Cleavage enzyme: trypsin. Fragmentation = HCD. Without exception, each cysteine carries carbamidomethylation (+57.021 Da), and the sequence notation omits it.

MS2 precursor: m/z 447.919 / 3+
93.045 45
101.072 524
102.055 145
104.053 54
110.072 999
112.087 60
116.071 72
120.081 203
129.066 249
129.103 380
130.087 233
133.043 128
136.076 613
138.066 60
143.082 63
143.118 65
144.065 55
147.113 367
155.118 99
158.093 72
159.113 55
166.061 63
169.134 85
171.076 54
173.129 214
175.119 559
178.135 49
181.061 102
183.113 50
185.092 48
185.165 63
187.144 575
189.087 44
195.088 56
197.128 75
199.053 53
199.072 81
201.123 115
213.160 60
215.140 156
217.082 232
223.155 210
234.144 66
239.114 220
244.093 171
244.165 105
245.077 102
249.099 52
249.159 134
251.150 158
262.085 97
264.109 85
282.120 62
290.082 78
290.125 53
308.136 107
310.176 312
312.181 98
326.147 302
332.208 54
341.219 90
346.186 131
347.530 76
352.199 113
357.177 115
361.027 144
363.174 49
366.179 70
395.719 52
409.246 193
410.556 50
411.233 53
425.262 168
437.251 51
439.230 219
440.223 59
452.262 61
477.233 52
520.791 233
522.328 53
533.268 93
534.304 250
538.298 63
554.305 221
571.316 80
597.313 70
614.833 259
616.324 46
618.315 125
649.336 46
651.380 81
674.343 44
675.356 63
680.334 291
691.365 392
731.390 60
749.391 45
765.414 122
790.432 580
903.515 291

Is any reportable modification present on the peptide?
No, there is none to report.

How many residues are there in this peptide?
It contains 11 residues.

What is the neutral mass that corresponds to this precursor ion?
1340.735 Da, the result of (m/z minus 1.00728) times 3.

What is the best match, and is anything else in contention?
ISTHIVHELHR - 0.99

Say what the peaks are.
m/z 102.06: Imm-E
m/z 110.07: Imm-H
m/z 112.09: Imm-R-NH3
m/z 158.09: y1-NH3
m/z 173.13: a2
m/z 175.12: y1
m/z 183.11: b2-H2O
m/z 201.12: b2
m/z 308.14: internal STH-H2O
m/z 312.18: y2
m/z 326.15: internal STH
m/z 346.19: y5^2
m/z 347.53: y8^3
m/z 352.20: internal THI
m/z 366.18: internal VHE
m/z 395.72: y6^2
m/z 411.23: a4
m/z 425.26: y3
m/z 439.23: b4
m/z 452.26: y7^2
m/z 520.79: y8^2
m/z 534.30: b5-H2O
m/z 554.31: y4
m/z 571.32: y9^2
m/z 614.83: y10^2
m/z 651.38: b6
m/z 674.34: y5-NH3
m/z 691.37: y5
m/z 790.43: y6
m/z 903.52: y7